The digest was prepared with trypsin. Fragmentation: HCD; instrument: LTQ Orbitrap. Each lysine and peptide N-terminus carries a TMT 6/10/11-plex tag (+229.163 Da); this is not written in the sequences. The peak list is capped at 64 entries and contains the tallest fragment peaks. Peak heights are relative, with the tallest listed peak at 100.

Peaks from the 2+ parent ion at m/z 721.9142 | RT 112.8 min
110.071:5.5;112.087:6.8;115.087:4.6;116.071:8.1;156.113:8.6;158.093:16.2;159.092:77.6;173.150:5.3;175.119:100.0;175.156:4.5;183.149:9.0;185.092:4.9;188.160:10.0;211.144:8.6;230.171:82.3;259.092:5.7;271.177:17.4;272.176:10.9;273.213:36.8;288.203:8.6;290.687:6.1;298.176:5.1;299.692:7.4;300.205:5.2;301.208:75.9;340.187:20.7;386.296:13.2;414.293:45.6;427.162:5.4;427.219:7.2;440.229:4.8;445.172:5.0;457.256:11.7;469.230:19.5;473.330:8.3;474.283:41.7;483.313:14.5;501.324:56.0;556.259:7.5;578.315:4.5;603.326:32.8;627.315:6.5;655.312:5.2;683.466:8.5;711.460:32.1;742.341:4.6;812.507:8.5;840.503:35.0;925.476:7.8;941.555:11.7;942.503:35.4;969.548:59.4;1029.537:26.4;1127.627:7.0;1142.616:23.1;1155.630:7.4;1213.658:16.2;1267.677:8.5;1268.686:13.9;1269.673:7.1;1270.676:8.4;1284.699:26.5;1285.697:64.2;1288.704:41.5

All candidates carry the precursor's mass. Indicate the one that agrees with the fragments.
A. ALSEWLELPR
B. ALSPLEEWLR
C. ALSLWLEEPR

ALSPLEEWLR, choice B. For the b and y ions, the match counts are 9 for A, 14 for B and 9 for C.

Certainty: 99%
Labelled peaks: 112.087: immonium R-NH3; 158.093: y1-NH3; 159.092: immonium W; 175.119: y1; 183.149: int PL-CO; 185.092: int SP; 211.144: int PL; 230.171: cleaved tag; 259.092: int EE; 271.177: y2-NH3; 273.213: a1; 288.203: y2; 298.176: int LSP; 301.208: b1; 340.187: int PLE; 386.296: a2; 414.293: b2; 427.162: int EEW-H2O; 427.219: int SPLE; 445.172: int EEW; 457.256: y3-NH3; 469.230: int PLEE; 473.330: a3; 474.283: y3; 483.313: b3-H2O; 501.324: b3; 603.326: y4; 655.312: int PLEEW; 683.466: a5; 711.460: b5; 812.507: a6; 840.503: b6; 925.476: y7-NH3; 941.555: a7; 942.503: y7; 969.548: b7; 1029.537: y8; 1127.627: a8; 1142.616: y9; 1155.630: b8